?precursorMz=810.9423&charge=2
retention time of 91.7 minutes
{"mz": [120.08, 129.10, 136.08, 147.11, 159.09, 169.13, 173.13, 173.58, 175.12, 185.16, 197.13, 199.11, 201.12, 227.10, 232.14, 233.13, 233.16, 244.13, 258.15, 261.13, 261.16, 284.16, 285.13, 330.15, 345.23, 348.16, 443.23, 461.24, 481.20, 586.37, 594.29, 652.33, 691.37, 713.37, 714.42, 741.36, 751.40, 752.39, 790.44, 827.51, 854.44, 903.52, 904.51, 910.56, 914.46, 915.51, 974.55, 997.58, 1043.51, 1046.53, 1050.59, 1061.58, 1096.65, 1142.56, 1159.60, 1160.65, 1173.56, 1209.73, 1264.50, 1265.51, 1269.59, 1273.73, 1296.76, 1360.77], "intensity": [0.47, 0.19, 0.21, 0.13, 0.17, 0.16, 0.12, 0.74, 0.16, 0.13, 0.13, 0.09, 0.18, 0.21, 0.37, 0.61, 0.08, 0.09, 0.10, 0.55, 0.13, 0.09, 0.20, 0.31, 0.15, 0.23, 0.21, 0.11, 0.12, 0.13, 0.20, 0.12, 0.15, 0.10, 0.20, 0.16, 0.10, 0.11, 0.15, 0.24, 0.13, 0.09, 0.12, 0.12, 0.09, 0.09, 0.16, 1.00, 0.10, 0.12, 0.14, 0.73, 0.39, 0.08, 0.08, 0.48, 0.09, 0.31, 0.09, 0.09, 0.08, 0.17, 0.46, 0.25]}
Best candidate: M[+15.9949]LSLVSM[+15.9949]LQQLIGR, probability 0.99
Molecular formula: C69H125N19O21S2
Precursor error: -2.4 ppm
Backbone bonds with an ion: 11 of 13
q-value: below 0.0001
Protein: CDK5 regulatory subunit-associated protein 3 (Cdk5rap3, Q3U506)
Species: Mus musculus
Precursor neutral mass: 1619.870 Da
Order not shown by the fragments: M1-L2, Q10-L11
Explained peaks:
mz,ion
175.12,y1
197.13,b2-CH4SO
232.14,y2
233.13,a2
261.13,b2
284.16,b3-CH4SO
330.15,b3-H2O
345.23,y3
348.16,b3
443.23,b4-H2O
461.24,b4
586.37,y5
714.42,y6
827.51,y7
974.55,y8
997.58,y9-CH4SO
1061.58,y9
1096.65,y10-CH4SO
1160.65,y10
1209.73,y11-CH4SO
1273.73,y11
1296.76,y12-CH4SO
1360.77,y12
Probably co-isolated: EDVHLFLFGTPEEYVNYVEK/3 at m/z 810.06, with y1 147.11, b4 481.20, b5 594.29, y5 652.33, b6 741.36, y6 751.40, b7 854.44, y7 914.46, y8 1043.51, y10 1269.59

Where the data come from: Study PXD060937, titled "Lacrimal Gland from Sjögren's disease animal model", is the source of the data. The sample was obtained from Mus musculus. Sample details: material: lacrimal gland; strain: BALB/c; health: healthy control; time: 38 weeks of age; extract: urea lysate, S-Trap tryptic digest. Protease: trypsin. Acquisition details: instrument Orbitrap Fusion ETD, fragmentation HCD.